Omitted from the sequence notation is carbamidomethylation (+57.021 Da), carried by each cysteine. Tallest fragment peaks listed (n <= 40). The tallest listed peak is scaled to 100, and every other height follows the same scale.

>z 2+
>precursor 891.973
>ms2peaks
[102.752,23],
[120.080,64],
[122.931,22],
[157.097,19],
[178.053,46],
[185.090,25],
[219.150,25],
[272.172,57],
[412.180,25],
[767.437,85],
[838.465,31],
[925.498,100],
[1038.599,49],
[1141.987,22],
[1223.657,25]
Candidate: FVSPEGQLSAPLEGVPR
Confidence: fairly high, 90%
Competing matches: none
PTMs: none; Formula: C80H127N21O25; Monoisotopic mass: 1781.9312 Da; Explained intensity: 82%; Bond coverage: 6 of 16; Measured neutral mass: 1781.931 Da; Order taken from the database: F1-E5, G6-Q7, P11-V15, P16-R17
Assigned peaks: 120.080 (imm(F)), 157.097 (GV internal), 185.090 (SP internal), 219.150 (a2), 272.172 (y2), 412.180 (PEGQ internal), 767.437 (y7), 838.465 (y8), 925.498 (y9), 1038.599 (y10), 1223.657 (y12)

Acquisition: The proteins underwent trypsin digestion. The data come from Orbitrap Fusion. Where isotope peaks gave a fragment's charge, it was converted to its singly charged m/z.